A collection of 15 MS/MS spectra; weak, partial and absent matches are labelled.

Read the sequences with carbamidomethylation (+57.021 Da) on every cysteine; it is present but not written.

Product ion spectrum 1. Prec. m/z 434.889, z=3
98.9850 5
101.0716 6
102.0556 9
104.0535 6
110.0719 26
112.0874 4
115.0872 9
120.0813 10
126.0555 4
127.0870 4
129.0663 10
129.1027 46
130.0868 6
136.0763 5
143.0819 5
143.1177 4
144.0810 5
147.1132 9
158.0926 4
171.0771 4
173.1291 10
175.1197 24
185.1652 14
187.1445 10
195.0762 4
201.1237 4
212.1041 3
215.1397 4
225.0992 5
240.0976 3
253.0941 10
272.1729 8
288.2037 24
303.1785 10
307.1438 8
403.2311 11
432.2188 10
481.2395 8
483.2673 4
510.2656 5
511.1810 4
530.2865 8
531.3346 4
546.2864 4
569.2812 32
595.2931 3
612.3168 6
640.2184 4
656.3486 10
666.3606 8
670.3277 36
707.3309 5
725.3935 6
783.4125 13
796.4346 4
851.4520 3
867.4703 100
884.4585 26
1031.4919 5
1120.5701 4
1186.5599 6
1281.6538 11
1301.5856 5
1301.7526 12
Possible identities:
#1 ESSLTLTHEQR picked at isotope +2 (very high)
Elemental formula: C53H89N17O21
Intensity explained: 31%
Bonds covered: 7 of 10
Neutral mass: 1301.645 Da (M+2 peak)
Order taken from the database: E1-L4
Peak annotations: 101.0716 is imm. Q | 102.0556 is a1+ | 110.0719 is imm. H | 112.0874 is imm. R-NH3 | 158.0926 is y1-NH3+ | 175.1197 is y1+ | 303.1785 is y2+ | 432.2188 is y3+ | 481.2395 is int. LTHE | 569.2812 is y4+ | 670.3277 is y5+ | 783.4125 is y6+ | 884.4585 is y7+

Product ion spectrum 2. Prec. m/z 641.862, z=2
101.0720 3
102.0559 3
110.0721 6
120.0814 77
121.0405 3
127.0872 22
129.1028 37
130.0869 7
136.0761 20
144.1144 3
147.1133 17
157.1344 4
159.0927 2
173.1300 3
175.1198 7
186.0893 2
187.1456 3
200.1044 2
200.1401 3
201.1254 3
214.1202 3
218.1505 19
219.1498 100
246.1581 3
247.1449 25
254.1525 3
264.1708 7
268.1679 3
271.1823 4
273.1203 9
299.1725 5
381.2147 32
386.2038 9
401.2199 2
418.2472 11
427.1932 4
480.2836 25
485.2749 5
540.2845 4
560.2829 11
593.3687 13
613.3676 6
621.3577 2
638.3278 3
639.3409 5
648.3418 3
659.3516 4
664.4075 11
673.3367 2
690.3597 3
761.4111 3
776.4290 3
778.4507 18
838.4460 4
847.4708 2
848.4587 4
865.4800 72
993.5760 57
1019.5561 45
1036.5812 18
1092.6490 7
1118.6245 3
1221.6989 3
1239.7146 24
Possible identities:
#1 FVK[Carbamyl]SNAIVYAK (high)
Elemental formula: C60H95N15O16
Intensity explained: 72%
Bonds covered: 9 of 10
Neutral mass: 1281.709 Da
Order taken from the database: F1-V2
Peak annotations: 120.0814 is imm. F | 129.1028 is y1-H2O+ | 130.0869 is y1-NH3+ | 136.0761 is imm. Y | 147.1133 is y1+ | 186.0893 is int. NA | 200.1401 is y2-H2O+ | 201.1254 is y2-NH3+ | 218.1505 is y2+ | 219.1498 is a2+ | 247.1449 is b2+ | 273.1203 is int. SNA | 299.1725 is int. NAI | 381.2147 is y3+ | 386.2038 is int. SNAI | 401.2199 is b3-NH3+ | 418.2472 is b3+ | 480.2836 is y4+ | 593.3687 is y5+ | 664.4075 is y6+ | 673.3367 is b6-NH3+ | 690.3597 is b6+ | 778.4507 is y7+ | 847.4708 is y8-H2O+ | 848.4587 is y8-NH3+ | 865.4800 is y8+ | 1019.5561 is y9-NH3+ | 1036.5812 is y9+ | 1118.6245 is y10-NH3+

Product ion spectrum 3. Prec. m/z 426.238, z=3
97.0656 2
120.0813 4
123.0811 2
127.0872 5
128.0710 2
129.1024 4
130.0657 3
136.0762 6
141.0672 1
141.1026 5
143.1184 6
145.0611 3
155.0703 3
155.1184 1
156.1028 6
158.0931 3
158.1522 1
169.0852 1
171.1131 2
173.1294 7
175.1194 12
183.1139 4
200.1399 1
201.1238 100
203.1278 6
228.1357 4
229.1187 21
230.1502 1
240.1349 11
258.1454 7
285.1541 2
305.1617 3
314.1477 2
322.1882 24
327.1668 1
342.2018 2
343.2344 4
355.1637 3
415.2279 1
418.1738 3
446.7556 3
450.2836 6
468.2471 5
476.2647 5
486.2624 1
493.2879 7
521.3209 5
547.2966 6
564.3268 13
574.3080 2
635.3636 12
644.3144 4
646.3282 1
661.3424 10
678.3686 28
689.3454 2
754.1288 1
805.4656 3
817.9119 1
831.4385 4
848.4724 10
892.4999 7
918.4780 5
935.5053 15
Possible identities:
#1 DIISGINAK[Carbamyl]FR (high)
Elemental formula: C56H93N17O17
Intensity explained: 71%
Bonds covered: 9 of 10
Neutral mass: 1275.692 Da
Order taken from the database: D1-I2
Peak annotations: 120.0813 is imm. F | 143.1184 is int. GI-CO | 145.0611 is int. SG | 158.0931 is y1-NH3+ | 171.1131 is int. GI | 175.1194 is y1+ | 200.1399 is int. IN-CO | 201.1238 is a2+ | 228.1357 is int. IN | 229.1187 is b2+ | 240.1349 is int. ISG-H2O | 258.1454 is int. ISG | 285.1541 is int. GIN | 305.1617 is y2-NH3+ | 322.1882 is y2+ | 342.2018 is b3+ | 468.2471 is b5-H2O+ | 476.2647 is y3-NH3+ | 486.2624 is b5+ | 493.2879 is y3+ | 547.2966 is y4-NH3+ | 564.3268 is y4+ | 661.3424 is y5-NH3+ | 678.3686 is y5+ | 848.4724 is y7+ | 918.4780 is y8-NH3+ | 935.5053 is y8+

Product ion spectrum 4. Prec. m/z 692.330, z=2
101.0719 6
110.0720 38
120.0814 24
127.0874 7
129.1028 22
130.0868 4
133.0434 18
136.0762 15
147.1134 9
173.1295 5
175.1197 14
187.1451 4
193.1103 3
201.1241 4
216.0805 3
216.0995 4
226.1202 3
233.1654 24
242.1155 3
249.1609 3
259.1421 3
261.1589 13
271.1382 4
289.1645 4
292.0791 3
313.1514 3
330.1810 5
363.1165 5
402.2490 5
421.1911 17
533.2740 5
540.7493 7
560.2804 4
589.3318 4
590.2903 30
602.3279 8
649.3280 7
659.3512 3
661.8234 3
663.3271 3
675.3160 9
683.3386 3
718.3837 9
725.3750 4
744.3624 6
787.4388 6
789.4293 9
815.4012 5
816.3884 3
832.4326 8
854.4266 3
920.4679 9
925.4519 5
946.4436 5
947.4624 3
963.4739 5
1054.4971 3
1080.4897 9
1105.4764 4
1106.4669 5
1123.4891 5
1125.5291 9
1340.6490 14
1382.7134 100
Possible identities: no confident match
Neutral mass: 1382.645 Da

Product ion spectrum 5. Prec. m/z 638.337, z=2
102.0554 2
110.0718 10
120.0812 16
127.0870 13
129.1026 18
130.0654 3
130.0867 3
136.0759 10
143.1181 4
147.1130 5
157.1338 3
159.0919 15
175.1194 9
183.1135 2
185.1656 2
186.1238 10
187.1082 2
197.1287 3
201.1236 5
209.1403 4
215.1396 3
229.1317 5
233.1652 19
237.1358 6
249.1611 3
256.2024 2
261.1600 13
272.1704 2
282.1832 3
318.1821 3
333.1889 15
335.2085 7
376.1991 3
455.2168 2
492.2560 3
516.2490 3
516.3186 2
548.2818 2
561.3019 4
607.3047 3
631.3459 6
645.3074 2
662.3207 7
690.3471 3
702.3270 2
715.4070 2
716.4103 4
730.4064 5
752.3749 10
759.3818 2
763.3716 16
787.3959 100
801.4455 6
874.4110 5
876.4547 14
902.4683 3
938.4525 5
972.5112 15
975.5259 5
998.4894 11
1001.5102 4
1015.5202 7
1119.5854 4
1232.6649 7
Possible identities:
#1 LFGK[Carbamyl]PEIDGTR (high)
Elemental formula: C56H90N16O18
Intensity explained: 43%
Bonds covered: 7 of 10
From protein: Formate-dependent phosphoribosylglycinamide formyltransferase (purT, A0A7H8UFW8)
Species: Enterobacter cloacae
Neutral mass: 1274.659 Da
Order taken from the database: L1-F2, I7-D8, G9-T10
Peak annotations: 102.0554 is imm. E | 120.0812 is imm. F | 175.1194 is y1+ | 229.1317 is int. GK[Carbamyl] | 233.1652 is a2+ | 261.1600 is b2+ | 318.1821 is b3+ | 333.1889 is y3+ | 376.1991 is int. FGK[Carbamyl] | 455.2168 is int. PEID | 561.3019 is y5+ | 690.3471 is y6+ | 787.3959 is y7+ | 998.4894 is y9-NH3+ | 1015.5202 is y9+

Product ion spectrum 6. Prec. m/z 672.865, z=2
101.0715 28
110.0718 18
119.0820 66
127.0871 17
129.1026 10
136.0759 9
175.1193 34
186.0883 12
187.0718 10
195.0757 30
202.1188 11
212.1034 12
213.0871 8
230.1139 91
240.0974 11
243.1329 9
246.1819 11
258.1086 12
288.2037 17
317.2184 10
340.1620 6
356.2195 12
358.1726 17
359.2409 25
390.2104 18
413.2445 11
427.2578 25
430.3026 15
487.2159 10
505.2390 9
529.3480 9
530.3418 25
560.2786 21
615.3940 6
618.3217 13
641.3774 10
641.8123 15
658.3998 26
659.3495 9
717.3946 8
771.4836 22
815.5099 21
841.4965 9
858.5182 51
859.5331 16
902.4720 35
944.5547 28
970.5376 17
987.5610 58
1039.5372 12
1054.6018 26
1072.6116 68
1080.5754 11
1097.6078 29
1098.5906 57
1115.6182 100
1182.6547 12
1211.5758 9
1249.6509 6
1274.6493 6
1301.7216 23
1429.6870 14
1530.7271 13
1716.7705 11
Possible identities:
#1 TQQESLQK[Carbamyl]ALR (high)
Elemental formula: C55H97N19O20
Intensity explained: 50%
Bonds covered: 9 of 10
Neutral mass: 1343.715 Da
Order taken from the database: T1-Q2
Peak annotations: 101.0715 is imm. Q | 175.1193 is y1+ | 202.1188 is a2+ | 212.1034 is b2-H2O+ | 213.0871 is b2-NH3+ | 230.1139 is b2+ | 240.0974 is int. QE-H2O | 258.1086 is int. QE | 288.2037 is y2+ | 340.1620 is b3-H2O+ | 358.1726 is b3+ | 359.2409 is y3+ | 487.2159 is b4+ | 530.3418 is y4+ | 641.3774 is y5-NH3+ | 658.3998 is y5+ | 771.4836 is y6+ | 841.4965 is y7-NH3+ | 858.5182 is y7+ | 970.5376 is y8-NH3+ | 987.5610 is y8+ | 1097.6078 is y9-H2O+ | 1098.5906 is y9-NH3+ | 1115.6182 is y9+

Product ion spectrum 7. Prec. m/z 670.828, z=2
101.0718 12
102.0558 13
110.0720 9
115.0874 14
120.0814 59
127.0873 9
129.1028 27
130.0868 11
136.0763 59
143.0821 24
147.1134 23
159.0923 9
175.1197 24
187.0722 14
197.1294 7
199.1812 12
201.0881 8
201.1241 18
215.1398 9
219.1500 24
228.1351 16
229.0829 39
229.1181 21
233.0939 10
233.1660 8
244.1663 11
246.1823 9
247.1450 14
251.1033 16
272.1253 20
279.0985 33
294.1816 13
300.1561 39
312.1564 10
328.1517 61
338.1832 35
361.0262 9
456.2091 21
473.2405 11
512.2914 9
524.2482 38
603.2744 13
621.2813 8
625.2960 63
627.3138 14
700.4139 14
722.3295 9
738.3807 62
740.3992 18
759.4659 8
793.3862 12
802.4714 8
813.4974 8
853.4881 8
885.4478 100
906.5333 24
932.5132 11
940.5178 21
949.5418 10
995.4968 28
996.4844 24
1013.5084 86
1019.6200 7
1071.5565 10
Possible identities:
#1 [Formyl]-EAVQFLTGEYR (high)
Elemental formula: C60H89N15O20
Intensity explained: 59%
Bonds covered: 8 of 10
From protein: Thymidine phosphorylase (deoA, A0A156Q694)
Species: Enterobacter cloacae
Neutral mass: 1339.641 Da
Order taken from the database: E1-A2, G8-E9
Peak annotations: 101.0718 is imm. Q | 102.0558 is imm. E | 120.0814 is imm. F | 136.0763 is imm. Y | 175.1197 is y1+ | 187.0722 is int. GE | 197.1294 is int. LT-H2O | 201.0881 is a2+ | 215.1398 is int. LT | 228.1351 is int. VQ | 229.0829 is b2+ | 300.1561 is a3+ | 328.1517 is b3+ | 338.1832 is y2+ | 456.2091 is b4+ | 524.2482 is y4+ | 603.2744 is b5+ | 625.2960 is y5+ | 738.3807 is y6+ | 885.4478 is y7+ | 995.4968 is y8-H2O+ | 996.4844 is y8-NH3+ | 1013.5084 is y8+

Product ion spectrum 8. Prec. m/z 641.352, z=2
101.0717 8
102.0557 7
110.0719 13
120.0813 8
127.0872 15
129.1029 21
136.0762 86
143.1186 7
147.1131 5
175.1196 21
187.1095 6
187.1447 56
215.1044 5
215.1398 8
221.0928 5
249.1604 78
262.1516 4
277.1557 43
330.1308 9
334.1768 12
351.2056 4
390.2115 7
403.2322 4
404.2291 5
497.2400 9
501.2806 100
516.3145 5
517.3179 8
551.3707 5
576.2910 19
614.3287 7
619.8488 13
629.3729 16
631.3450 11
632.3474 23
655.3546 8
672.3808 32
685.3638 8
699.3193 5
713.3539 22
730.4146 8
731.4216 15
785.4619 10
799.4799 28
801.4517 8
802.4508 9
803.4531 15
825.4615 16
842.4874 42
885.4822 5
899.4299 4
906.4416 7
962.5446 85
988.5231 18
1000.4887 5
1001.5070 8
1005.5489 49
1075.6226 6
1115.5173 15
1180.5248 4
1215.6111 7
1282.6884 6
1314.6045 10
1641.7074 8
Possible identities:
#1 YLYGIK[Carbamyl]PGATR (high)
Elemental formula: C59H92N16O16
Intensity explained: 50%
Bonds covered: 7 of 10
From protein: RNA chaperone ProQ (proQ, A0ABD0BR87)
Species: Enterobacter cloacae
Neutral mass: 1280.689 Da
Order taken from the database: Y1-L2, G8-T10
Peak annotations: 136.0762 is imm. Y | 175.1196 is y1+ | 221.0928 is int. YG | 249.1604 is a2+ | 277.1557 is b2+ | 334.1768 is int. LYG | 404.2291 is y4+ | 497.2400 is b4+ | 501.2806 is y5+ | 632.3474 is p-H2O++ | 655.3546 is y6-NH3+ | 672.3808 is y6+ | 785.4619 is y7+ | 825.4615 is y8-NH3+ | 842.4874 is y8+ | 988.5231 is b9-H2O+ | 1005.5489 is y9+

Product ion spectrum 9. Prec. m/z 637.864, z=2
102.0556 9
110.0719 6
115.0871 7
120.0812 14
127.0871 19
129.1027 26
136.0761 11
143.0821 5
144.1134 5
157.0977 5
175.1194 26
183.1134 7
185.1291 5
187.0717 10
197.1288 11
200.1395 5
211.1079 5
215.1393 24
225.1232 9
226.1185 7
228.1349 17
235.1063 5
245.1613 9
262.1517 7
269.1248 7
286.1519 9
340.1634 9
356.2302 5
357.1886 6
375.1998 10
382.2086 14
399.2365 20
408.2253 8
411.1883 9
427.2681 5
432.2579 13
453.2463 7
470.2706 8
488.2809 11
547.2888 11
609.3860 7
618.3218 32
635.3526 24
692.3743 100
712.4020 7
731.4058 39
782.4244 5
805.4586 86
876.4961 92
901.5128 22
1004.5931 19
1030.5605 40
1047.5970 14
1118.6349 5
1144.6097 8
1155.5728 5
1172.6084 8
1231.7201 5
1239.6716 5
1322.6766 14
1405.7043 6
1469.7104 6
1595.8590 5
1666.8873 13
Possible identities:
#1 INK[Carbamyl]ALGFIAER (high)
Elemental formula: C57H95N17O16
Intensity explained: 54%
Bonds covered: 8 of 10
Neutral mass: 1273.713 Da
Order taken from the database: I1-N2, A9-E10
Peak annotations: 102.0556 is imm. E | 120.0812 is imm. F | 175.1194 is y1+ | 185.1291 is int. AL | 200.1395 is a2+ | 211.1079 is b2-NH3+ | 228.1349 is b2+ | 286.1519 is y2-H2O+ | 356.2302 is int. K[Carbamyl]AL | 357.1886 is y3-H2O+ | 375.1998 is y3+ | 382.2086 is b3-NH3+ | 399.2365 is b3+ | 453.2463 is b4-NH3+ | 470.2706 is b4+ | 488.2809 is y4+ | 618.3218 is y5-NH3+ | 635.3526 is y5+ | 692.3743 is y6+ | 805.4586 is y7+ | 876.4961 is y8+ | 1047.5970 is y9+ | 1144.6097 is y10-NH3+

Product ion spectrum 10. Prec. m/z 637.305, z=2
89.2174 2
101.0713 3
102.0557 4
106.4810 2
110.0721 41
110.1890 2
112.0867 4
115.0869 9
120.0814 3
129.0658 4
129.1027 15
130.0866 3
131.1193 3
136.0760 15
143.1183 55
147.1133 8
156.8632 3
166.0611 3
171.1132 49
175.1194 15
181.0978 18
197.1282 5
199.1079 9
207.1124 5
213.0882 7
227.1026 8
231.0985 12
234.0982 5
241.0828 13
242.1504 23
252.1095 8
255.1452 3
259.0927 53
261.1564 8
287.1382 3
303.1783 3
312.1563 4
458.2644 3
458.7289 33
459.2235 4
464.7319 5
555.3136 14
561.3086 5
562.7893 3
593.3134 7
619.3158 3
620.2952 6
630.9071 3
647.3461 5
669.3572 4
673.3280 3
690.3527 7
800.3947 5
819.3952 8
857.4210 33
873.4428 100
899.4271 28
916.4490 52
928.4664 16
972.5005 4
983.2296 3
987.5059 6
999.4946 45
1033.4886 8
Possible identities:
#1 EEVPEESK[Carbamyl]AGR (high)
Elemental formula: C51H84N16O22
Intensity explained: 29%
Bonds covered: 7 of 10
Neutral mass: 1272.595 Da
Order taken from the database: S7-K8, A9-G10
Peak annotations: 102.0557 is a1+ | 112.0867 is imm. R-NH3 | 175.1194 is y1+ | 231.0985 is a2+ | 241.0828 is b2-H2O+ | 259.0927 is b2+ | 303.1783 is y3+ | 458.7289 is y8++ | 459.2235 is int. ESK[Carbamyl]A | 561.3086 is y5+ | 673.3280 is y6-NH3+ | 690.3527 is y6+ | 819.3952 is y7+ | 899.4271 is y8-NH3+ | 916.4490 is y8+

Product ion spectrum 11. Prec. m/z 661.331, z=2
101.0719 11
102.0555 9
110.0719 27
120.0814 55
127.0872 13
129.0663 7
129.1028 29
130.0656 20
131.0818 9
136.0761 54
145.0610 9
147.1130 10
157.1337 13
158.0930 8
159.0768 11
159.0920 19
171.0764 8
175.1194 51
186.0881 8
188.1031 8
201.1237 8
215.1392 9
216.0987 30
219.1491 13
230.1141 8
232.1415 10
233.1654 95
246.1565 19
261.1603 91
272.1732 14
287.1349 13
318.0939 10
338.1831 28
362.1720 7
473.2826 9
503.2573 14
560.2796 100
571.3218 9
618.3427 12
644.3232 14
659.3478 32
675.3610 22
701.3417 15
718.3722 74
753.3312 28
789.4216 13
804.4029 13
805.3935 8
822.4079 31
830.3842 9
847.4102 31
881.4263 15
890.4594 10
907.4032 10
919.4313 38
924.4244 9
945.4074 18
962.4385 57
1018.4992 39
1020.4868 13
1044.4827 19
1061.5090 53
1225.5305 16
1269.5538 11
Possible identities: unidentified
Neutral mass: 1320.647 Da

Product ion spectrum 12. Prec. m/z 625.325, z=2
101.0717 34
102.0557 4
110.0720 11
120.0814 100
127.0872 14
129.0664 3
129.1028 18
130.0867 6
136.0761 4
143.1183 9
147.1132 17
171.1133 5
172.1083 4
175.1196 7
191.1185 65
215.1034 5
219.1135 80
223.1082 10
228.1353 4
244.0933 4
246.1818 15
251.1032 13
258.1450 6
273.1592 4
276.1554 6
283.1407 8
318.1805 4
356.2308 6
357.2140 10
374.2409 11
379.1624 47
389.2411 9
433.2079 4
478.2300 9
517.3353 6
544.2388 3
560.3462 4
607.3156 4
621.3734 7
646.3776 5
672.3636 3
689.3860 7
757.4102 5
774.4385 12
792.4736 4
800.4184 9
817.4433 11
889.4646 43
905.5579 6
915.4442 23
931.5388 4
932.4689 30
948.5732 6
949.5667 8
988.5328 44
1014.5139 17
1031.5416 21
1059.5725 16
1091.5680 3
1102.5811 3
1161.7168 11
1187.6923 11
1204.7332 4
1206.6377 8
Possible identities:
#1 FAVDQEK[Carbamyl]LEK (high)
Elemental formula: C55H88N14O19
Intensity explained: 57%
Bonds covered: 9 of 9
From protein: Transaldolase (tal, A0A7H8U9B2)
Species: Enterobacter cloacae
Neutral mass: 1248.635 Da
Order taken from the database: none
Peak annotations: 101.0717 is imm. Q | 102.0557 is imm. E | 120.0814 is imm. F | 129.1028 is y1-H2O+ | 130.0867 is y1-NH3+ | 143.1183 is int. AV-CO | 147.1132 is y1+ | 171.1133 is int. AV | 191.1185 is a2+ | 215.1034 is int. VD | 219.1135 is b2+ | 244.0933 is int. DQ | 258.1450 is y2-H2O+ | 276.1554 is y2+ | 318.1805 is b3+ | 389.2411 is y3+ | 433.2079 is b4+ | 544.2388 is b5-NH3+ | 560.3462 is y4+ | 672.3636 is y5-NH3+ | 689.3860 is y5+ | 800.4184 is y6-NH3+ | 817.4433 is y6+ | 915.4442 is y7-NH3+ | 932.4689 is y7+ | 1014.5139 is y8-NH3+ | 1031.5416 is y8+ | 1102.5811 is y9+

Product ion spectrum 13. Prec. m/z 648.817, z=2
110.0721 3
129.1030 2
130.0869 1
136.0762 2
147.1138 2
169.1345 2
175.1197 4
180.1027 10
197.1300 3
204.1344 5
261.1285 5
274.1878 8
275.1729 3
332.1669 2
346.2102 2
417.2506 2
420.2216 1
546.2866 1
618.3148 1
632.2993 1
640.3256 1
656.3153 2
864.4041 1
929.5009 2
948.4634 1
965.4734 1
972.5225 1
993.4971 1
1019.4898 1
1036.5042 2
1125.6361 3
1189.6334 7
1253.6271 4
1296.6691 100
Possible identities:
#1 LM[Oxidation]ATMK[Carbamyl]EASAGK (very low)
Neutral mass: 1295.619 Da
Peak annotations: 129.1030 is y1-H2O+ | 130.0869 is y1-NH3+ | 147.1138 is y1+ | 197.1300 is b2-CH4SO+ | 204.1344 is y2+ | 261.1285 is b2+ | 275.1729 is y3+ | 332.1669 is b3+ | 864.4041 is b7+ | 948.4634 is y9-NH3+ | 965.4734 is y9+ | 1019.4898 is y10-NH3+ | 1036.5042 is y10+

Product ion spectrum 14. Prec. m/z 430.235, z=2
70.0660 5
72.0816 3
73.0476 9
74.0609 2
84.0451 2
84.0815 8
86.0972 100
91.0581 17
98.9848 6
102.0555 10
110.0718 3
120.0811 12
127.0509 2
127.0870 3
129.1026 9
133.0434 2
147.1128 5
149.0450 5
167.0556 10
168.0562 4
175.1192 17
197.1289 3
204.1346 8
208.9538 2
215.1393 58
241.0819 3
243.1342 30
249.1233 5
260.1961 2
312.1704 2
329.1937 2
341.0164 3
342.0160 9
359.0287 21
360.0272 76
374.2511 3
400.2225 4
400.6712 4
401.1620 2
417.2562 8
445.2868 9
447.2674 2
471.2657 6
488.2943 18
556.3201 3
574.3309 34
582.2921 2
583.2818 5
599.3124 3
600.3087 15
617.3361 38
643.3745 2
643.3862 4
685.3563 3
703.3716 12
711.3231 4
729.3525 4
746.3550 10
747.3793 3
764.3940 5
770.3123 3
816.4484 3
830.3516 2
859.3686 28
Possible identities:
#1 LEEAAK[Carbamyl]R (high)
Elemental formula: C35H62N12O13
Intensity explained: 45%
Bonds covered: 4 of 6
Neutral mass: 858.455 Da
Order taken from the database: L1-E2, A5-K6
Peak annotations: 84.0451 is imm. E-H2O | 86.0972 is imm. L/I | 102.0555 is imm. E | 175.1192 is y1+ | 215.1393 is a2+ | 243.1342 is b2+ | 329.1937 is y2-NH3+ | 417.2562 is y3+ | 471.2657 is y4-NH3+ | 488.2943 is y4+ | 600.3087 is y5-NH3+ | 617.3361 is y5+ | 685.3563 is b6+ | 729.3525 is y6-NH3+

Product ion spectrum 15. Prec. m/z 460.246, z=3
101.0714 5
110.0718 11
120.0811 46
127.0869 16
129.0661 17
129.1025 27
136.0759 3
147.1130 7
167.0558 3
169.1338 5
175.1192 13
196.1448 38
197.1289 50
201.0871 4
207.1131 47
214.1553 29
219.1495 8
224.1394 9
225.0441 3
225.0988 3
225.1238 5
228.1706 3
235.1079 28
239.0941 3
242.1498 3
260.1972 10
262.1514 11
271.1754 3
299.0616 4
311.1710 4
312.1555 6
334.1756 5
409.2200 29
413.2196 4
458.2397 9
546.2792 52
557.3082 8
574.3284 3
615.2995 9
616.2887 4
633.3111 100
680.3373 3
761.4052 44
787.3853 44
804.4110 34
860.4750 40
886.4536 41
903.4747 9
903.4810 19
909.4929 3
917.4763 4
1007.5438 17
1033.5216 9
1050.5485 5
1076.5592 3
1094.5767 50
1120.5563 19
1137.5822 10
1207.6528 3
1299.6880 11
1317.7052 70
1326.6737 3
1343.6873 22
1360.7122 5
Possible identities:
#1 QISFVK[Carbamyl]SHFSR (high)
Elemental formula: C62H95N19O17
Intensity explained: 56%
Bonds covered: 9 of 10
Neutral mass: 1377.716 Da
Order taken from the database: Q1-I2
Peak annotations: 101.0714 is a1+ | 110.0718 is imm. H | 120.0811 is imm. F | 175.1192 is y1+ | 207.1131 is int. SF-CO | 214.1553 is a2+ | 224.1394 is b2-H2O+ | 225.0988 is int. SH | 225.1238 is b2-NH3+ | 235.1079 is int. SF | 242.1498 is b2+ | 262.1514 is y2+ | 271.1754 is int. VK[Carbamyl] | 311.1710 is b3-H2O+ | 312.1555 is b3-NH3+ | 334.1756 is int. SFV | 409.2200 is y3+ | 458.2397 is b4-H2O+ | 546.2792 is y4+ | 557.3082 is b5-H2O+ | 615.2995 is y5-H2O+ | 616.2887 is y5-NH3+ | 633.3111 is y5+ | 787.3853 is y6-NH3+ | 804.4110 is y6+ | 886.4536 is y7-NH3+ | 903.4810 is y7+ | 1033.5216 is y8-NH3+ | 1050.5485 is y8+ | 1120.5563 is y9-NH3+ | 1137.5822 is y9+

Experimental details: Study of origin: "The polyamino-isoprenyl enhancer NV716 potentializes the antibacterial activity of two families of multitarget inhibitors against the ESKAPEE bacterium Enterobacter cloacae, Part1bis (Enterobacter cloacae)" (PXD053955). The sample was taken from Enterobacter cloacae. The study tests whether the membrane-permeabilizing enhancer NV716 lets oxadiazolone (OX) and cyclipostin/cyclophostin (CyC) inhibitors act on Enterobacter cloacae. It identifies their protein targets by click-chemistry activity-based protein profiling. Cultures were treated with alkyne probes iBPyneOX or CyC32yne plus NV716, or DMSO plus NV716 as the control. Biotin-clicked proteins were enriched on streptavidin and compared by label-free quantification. Proteolysis was carried out with trypsin. The mass spectrometer used for acquisition was Q Exactive Plus. Where isotope peaks gave a fragment's charge, it was converted to its singly charged m/z.